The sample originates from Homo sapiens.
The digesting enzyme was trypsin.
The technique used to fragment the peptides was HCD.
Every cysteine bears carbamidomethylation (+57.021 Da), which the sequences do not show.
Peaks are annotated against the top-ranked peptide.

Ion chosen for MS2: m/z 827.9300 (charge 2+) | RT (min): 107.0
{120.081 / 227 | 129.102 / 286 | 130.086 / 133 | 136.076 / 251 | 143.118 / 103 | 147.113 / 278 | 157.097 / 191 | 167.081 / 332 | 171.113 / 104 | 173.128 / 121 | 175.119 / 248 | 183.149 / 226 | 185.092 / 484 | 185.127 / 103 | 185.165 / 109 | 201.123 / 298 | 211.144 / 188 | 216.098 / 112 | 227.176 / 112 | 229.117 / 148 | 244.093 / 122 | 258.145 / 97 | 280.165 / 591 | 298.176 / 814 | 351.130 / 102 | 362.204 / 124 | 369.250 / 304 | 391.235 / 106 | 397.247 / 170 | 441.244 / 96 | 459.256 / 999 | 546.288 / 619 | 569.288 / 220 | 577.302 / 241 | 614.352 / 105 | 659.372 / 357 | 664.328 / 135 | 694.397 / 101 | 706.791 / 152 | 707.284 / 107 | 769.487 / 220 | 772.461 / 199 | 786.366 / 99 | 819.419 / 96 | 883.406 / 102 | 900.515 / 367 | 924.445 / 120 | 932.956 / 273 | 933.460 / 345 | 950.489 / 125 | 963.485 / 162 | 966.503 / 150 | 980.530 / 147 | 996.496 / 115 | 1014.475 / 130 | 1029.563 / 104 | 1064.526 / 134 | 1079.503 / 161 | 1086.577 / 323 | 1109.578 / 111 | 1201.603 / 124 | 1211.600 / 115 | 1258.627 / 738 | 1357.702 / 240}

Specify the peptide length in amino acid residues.
17 residues in total.

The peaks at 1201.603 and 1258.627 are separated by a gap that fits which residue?
Here the gap is 57.024, a match for glycine (G) with its residue mass of 57.021.

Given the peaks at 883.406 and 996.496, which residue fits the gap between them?
Difference 113.090, in line with leucine or isoleucine (L/I) (residue mass 113.084).

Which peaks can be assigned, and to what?
| m/z | ion |
|---|---|
| 147.11 | y1 |
| 362.20 | y3 |
| 459.26 | y4 |
| 546.29 | y5 |
| 659.37 | y6 |
| 772.46 | y7 |
| 900.52 | y9 |
| 1029.56 | y10 |
| 1086.58 | y11 |
| 1201.60 | y12 |
| 1258.63 | y13 |
| 1357.70 | y14 |
| 185.09 | b2 |
| 298.18 | b3 |
| 397.25 | b4 |
| 569.29 | b6 |
| 883.41 | b10 |
| 996.50 | b11 |
| 1109.58 | b12 |
| 129.10 | y1-H2O |
| 130.09 | y1-NH3 |
| 258.15 | y2-NH3 |
| 441.24 | y4-H2O |
| 167.08 | b2-H2O |
| 280.17 | b3-H2O |
| 157.10 | a2 |
| 369.25 | a4 |
| 819.42 | prec-NH3^2+ |
| 173.13 | internal-SL-CO |
| 185.13 | internal-AI |
| 201.12 | internal-SL |
| 216.10 | internal-SQ |
| 227.18 | internal-IL |
| 244.09 | internal-GEG |

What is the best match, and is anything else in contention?
- PSLVGDGEGAILSPSQK (very strong)

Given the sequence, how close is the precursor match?
Expected m/z 827.9360; deviation -7.2 ppm.

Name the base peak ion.
The ion y4 gives the peak at m/z 459.256; it corresponds to the last 4 residues (PSQK), charge 1+.